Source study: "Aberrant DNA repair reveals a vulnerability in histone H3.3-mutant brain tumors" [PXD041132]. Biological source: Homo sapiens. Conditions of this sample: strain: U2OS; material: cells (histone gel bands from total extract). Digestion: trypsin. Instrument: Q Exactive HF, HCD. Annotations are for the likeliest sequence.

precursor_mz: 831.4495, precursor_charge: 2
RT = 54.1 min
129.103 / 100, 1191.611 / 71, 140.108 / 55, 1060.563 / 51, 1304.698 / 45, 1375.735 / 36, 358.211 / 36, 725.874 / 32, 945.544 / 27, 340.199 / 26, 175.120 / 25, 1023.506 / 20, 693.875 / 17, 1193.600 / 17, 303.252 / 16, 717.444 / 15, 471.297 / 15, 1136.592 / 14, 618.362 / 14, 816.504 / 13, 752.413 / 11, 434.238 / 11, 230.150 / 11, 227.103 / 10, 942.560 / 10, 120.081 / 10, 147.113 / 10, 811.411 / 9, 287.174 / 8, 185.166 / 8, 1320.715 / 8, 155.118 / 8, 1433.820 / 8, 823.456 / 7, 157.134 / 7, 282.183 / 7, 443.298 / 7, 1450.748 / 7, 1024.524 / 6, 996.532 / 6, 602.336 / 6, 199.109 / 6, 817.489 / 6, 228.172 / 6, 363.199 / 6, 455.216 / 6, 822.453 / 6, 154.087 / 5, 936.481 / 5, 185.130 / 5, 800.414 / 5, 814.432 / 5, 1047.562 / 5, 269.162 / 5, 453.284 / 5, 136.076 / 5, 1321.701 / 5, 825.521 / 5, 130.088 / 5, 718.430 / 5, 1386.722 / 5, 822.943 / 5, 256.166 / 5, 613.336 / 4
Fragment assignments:
internal AL-CO: 157.134
y1: 175.120
internal AL: 185.130
internal K[+56.0262]A-CO: 228.172
internal TK: 230.150
internal K[+56.0262]A: 256.166
b3-H2O: 269.162
b3: 287.174
b4-H2O: 340.199
b4: 358.211
y3: 363.199
y4: 434.238
a5: 443.298
b5-H2O: 453.284
b5: 471.297
b6: 602.336
y5: 618.362
y13²⁺: 752.413
y7: 816.504
precursor-H2O²⁺: 822.453
precursor-NH3²⁺: 822.943
y8: 945.544
y9: 1060.563
y10: 1191.611
y11: 1304.698
y12: 1375.735
Call: GTKALMDEVVK[+56.0262]ATSR (90%)
Modifications: propionylation on K11; Elemental formula: C70H124N20O24S; Calculated mass: 1660.8818 Da; Error: +1.6 ppm; Share of listed intensity explained: 49%; Protein: Phosphoglycerate kinase 1 (PGK1, P00558); Protein positions: 351-365; Species: Homo sapiens; Precursor neutral mass: 1660.884 Da